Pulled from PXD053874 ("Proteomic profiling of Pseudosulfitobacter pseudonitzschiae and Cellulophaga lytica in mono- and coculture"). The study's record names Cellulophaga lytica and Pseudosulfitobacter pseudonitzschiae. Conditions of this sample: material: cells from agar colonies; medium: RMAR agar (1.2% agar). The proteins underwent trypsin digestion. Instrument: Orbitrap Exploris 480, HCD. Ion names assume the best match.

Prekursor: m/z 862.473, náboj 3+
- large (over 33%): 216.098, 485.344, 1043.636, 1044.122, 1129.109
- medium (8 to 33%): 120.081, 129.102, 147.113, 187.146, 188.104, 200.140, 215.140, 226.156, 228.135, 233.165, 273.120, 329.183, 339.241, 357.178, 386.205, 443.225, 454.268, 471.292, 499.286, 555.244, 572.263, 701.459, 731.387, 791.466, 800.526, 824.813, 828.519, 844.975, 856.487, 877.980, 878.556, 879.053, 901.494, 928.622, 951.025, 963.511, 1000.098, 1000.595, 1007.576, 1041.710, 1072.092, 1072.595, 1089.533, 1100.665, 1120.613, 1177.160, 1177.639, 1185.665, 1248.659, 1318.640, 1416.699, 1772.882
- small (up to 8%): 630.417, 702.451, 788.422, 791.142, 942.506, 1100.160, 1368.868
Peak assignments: 147.113 [y1 +K], 485.344 [y4 +PKI], 963.511 [y8], 731.387 [y12²⁺], 901.494 [y15²⁺ +NLL], 951.025 [y16²⁺ +V], 1007.576 [y17²⁺ +L], 1072.092 [y18²⁺ +E], 1129.109 [y19²⁺ +N], 1185.665 [y20²⁺ +L], 216.098 [b2 +TN], 329.183 [b3 +L], 443.225 [b4 +N], 572.263 [b5 +E], 129.102 [y1-H2O], 942.506 [y16-NH3²⁺], 1120.613 [y19-NH3²⁺], 555.244 [b5-NH3], 188.104 [a2], 200.140 [int NL-CO], 226.156 [int PK], 228.135 [int NL], 339.241 [int PKI], 357.178 [int LNE], 454.268 [int DPKI], 120.081 [F immonium], 1072.595 [y18²⁺ M+1]
Putative peptide: TNLNELVNLLRDNLSEFDPKIK - highly likely, 90%
Modifications: none
Elemental formula: C114H189N31O37
Explained intensity: 52%
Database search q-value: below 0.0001
Organism: Cellulophaga lytica
Neutral mass: 2584.397 Da
Order taken from the database: T1-N2, N8-L10, R11-L14, S15-D18, P19-I21